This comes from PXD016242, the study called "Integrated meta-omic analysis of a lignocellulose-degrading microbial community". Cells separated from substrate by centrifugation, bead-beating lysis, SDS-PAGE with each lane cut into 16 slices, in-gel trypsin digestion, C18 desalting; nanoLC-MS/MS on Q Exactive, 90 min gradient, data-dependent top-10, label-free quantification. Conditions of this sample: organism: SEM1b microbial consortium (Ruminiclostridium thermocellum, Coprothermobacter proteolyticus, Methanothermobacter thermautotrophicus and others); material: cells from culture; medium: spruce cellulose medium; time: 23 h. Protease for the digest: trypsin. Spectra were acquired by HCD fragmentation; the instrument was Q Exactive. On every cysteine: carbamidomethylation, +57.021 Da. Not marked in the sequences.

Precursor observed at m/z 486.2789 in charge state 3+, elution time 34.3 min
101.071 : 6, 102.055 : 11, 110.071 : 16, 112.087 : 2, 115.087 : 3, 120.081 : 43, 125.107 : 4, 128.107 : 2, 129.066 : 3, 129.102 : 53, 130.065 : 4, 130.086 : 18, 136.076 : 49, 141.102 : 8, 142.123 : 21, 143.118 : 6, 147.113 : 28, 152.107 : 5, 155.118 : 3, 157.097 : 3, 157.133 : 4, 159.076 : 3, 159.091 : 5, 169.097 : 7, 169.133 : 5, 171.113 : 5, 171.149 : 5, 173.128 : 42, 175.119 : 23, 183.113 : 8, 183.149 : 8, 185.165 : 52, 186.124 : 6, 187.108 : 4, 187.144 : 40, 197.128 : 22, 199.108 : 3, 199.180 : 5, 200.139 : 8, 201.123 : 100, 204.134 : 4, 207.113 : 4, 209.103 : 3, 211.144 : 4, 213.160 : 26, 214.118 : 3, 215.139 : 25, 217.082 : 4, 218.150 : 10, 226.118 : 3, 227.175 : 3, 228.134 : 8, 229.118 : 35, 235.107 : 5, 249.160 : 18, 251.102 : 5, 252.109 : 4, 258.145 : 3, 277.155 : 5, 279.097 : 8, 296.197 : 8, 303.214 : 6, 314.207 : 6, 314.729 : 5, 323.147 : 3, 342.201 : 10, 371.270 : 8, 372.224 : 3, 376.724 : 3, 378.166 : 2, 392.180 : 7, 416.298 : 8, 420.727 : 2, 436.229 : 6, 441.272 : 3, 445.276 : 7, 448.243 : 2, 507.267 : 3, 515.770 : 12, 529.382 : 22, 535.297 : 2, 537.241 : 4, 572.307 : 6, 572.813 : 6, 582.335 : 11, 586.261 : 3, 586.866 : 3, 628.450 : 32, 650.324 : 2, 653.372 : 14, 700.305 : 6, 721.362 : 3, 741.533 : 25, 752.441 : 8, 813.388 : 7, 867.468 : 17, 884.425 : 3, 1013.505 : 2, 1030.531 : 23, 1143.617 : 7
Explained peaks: imm H = 110.071, y1-H2O = 129.102, y1-NH3 = 130.086, imm Y = 136.076, y1 = 147.113, a2 = 187.144, b2-H2O = 197.128, y2-H2O = 200.139, y2-NH3 = 201.123, b2 = 215.139, y2 = 218.150, b3-H2O = 296.197, b3 = 314.207, int. AHN = 323.147, y7++ = 376.724, int. YDV = 378.166, int. IYD = 392.180, int. AHNI = 436.229, y4 = 445.276, y9++ = 515.770, y10++ = 572.307, y10++ M+1 = 572.813, y5 = 582.335, y6 = 653.372, y7 = 752.441, y8 = 867.468, y9-NH3 = 1013.505, y9 = 1030.531, y10 = 1143.617
Suggested sequence: ITVIYDVAHNIAK
Probability: 99%
Chemical formula: C67H109N17O19 | Precursor mass error: +4.3 ppm | Cleavages seen: 10 of 12 | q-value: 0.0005 | Organism: Coprothermobacter proteolyticus